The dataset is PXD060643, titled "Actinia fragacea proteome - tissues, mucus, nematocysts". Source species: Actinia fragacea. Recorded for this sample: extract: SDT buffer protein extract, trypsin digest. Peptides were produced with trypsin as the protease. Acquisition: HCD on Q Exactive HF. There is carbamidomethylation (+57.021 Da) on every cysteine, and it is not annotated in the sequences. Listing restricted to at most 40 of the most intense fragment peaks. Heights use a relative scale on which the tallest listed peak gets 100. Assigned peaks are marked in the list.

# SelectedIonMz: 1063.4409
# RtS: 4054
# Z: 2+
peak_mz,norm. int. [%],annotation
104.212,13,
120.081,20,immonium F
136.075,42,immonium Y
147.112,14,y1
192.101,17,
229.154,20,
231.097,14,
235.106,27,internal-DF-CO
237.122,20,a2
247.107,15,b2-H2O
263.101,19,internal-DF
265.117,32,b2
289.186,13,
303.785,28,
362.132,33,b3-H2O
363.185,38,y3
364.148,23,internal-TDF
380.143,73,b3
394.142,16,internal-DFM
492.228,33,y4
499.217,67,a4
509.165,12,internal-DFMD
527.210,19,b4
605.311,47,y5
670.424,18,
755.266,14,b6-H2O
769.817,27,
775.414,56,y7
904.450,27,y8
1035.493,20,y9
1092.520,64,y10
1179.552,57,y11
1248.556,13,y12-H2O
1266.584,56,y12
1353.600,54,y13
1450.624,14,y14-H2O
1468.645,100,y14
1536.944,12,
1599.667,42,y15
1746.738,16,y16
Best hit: YTDFMDSSSGMEGLLESEK
Probability correct: 0.99
Other candidates: nothing close
Molecular formula: C89H136N20O36S2
Matched intensity: 87%
Bond coverage: 15 of 18
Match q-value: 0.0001
From protein: Major antigen-like (LOC116302485, A0A6P8ILG1)
Position in protein: 831-849
Precursor neutral mass: 2124.867 Da
Order not shown by the fragments: Y1-T2, G13-L14, S17-E18